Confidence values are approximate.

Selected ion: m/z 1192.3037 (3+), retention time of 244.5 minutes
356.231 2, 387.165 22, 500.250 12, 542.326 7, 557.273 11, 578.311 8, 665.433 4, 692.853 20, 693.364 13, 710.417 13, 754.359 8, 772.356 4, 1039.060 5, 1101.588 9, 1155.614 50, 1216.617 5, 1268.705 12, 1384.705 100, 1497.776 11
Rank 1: [Gln->pyro-Glu]-QFQLGQSIGVNGTPAIVLESGQVIPGYQPAPQVAK (prob. 60%)
Observed mass: 3573.889 Da
Peak assignments: b3 387.165, b4 500.250, y5 542.326, b5 557.273, y11^2+ 578.311, y7 710.417, b7-18 754.359, b7 772.356, y20-17^2+ 1039.060, y11 1155.614, y12 1268.705

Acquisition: Sample organism: Pseudomonas putida KT2440. The sample: strain: PaW85 (KT2440 isogenic); material: whole cells; genotype: truA deletion; medium: M9 glucose + casamino acids; time: mid-log phase. Digestion enzyme: trypsin. Which instrument? LTQ Orbitrap XL.